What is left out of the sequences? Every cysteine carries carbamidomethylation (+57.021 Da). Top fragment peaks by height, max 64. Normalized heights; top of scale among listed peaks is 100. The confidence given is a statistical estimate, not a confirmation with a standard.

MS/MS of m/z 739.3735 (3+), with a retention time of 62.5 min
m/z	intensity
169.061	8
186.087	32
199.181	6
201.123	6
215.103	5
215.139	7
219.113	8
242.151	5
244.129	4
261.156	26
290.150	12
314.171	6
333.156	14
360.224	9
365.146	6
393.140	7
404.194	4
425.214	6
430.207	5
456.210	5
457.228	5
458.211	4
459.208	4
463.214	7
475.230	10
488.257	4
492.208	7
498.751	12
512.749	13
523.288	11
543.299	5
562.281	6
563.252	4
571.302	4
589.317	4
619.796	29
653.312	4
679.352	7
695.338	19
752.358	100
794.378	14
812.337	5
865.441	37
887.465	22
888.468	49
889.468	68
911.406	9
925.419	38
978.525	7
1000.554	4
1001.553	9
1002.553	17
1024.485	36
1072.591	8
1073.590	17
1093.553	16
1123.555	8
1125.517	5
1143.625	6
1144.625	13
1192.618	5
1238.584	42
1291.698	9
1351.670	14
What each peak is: 215.103 [internal VD], 215.139 [b2], 244.129 [y2-NH3], 261.156 [y2], 314.171 [internal VVD], 360.224 [y3], 393.140 [internal GGDY], 463.214 [b9^2+], 492.208 [internal DYVN], 512.749 [b10^2+], 523.288 [y4], 562.281 [b11^2+], 563.252 [b6-NH3], 619.796 [b12^2+], 679.352 [b7], 695.338 [y6], 752.358 [y7], 794.378 [b8], 865.441 [y8], 925.419 [b9], 978.525 [y9], 1024.485 [b10], 1093.553 [y10], 1123.555 [b11], 1192.618 [y11], 1238.584 [b12], 1291.698 [y12], 1351.670 [b13]
Call: ITGNHGVDMVVDLIGGDYVNK - 0.99
Precursor error: +2.0 ppm; Matched intensity: 55%; Protein's organism: Photorhabdus laumondii; Order not fixed by the main ion series: I1-T2, G3-V7, G16-D17, N20-K21
Probably mixed in: GQFAAIPMNLLGDK [z=2] - 186.087 [b2], 333.156 [b3], 404.194 [b4], 475.230 [b5], 887.465 [y8], 1000.554 [y9]

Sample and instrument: This one is from Photorhabdus laumondii. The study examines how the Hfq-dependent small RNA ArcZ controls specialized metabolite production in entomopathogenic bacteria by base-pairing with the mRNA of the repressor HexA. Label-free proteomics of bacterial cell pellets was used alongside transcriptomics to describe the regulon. Proteolytic enzyme: trypsin. Recorded on Q Exactive.